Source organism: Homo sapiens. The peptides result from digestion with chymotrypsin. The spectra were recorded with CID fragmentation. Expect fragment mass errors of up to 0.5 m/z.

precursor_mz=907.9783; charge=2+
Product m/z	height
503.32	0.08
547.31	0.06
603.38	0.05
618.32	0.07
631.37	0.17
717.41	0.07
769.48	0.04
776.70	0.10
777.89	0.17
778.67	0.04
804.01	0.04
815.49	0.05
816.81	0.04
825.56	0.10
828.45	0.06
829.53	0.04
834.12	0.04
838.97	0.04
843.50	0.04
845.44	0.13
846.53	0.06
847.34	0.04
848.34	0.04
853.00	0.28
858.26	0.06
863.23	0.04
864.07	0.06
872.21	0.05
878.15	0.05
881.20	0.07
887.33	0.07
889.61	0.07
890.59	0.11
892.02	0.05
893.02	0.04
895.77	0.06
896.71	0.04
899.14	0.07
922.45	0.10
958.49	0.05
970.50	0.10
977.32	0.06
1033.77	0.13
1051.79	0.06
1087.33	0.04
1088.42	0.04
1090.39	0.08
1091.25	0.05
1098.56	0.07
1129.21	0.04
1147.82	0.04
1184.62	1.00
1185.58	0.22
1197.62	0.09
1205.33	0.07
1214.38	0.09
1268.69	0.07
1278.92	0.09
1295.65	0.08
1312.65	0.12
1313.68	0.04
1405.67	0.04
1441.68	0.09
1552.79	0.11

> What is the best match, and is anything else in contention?
FLLEQPEIQVAHFPF (high)

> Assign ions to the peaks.
503.32	b4
547.31	y4
603.38	a5
618.32	y5
631.37	b5
717.41	y6
777.89	y13^2
825.56	b14^2 or y14-18^2
828.45	y7-17
845.44	y7
846.53	y7 iso1
899.14	parent-18^2
958.49	y8
970.50	b8
1098.56	b9
1184.62	y10
1185.58	y10 iso1
1197.62	b10
1268.69	b11
1295.65	y11-17
1312.65	y11
1313.68	y11 iso1
1405.67	b12
1441.68	y12
1552.79	b13

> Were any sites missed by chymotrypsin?
Total missed: 3 (after F1, L2 and L3).

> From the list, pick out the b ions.
b4, b5, b8, b9, b10, b11, b12 and b13.

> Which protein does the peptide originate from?
Alpha-2-antiplasmin (SERPINF2, P08697), residues 278 to 292.